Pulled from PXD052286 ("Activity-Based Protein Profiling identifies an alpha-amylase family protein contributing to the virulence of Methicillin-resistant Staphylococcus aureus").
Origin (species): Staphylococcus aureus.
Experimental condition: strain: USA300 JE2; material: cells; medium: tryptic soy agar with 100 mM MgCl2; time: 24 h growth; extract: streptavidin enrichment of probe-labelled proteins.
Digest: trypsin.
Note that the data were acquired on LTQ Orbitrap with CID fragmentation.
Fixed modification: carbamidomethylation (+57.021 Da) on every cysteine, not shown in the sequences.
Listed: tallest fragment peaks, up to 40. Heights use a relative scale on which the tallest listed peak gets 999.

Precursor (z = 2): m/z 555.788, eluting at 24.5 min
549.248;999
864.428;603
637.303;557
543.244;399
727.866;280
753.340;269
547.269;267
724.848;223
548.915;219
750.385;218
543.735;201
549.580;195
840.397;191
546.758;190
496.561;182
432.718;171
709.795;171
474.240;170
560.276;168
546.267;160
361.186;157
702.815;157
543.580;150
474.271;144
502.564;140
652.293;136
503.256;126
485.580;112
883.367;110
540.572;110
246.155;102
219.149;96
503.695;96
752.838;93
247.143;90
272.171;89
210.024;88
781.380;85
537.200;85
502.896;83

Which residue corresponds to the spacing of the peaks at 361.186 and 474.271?
With a residue mass of 113.084, leucine or isoleucine (L/I) matches the gap of 113.085.

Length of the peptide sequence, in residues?
The peptide has 9 residues.

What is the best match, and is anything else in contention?
1. FVNLYNQGR: 99%

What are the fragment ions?
y4 (474.240) | y5 (637.303) | y6 (750.385) | y7 (864.428) | y7²⁺ (432.718) | b2 (247.143) | b3 (361.186) | b4 (474.271) | a2 (219.149) | prec-NH3²⁺ (547.269)

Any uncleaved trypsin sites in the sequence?
The peptide contains none.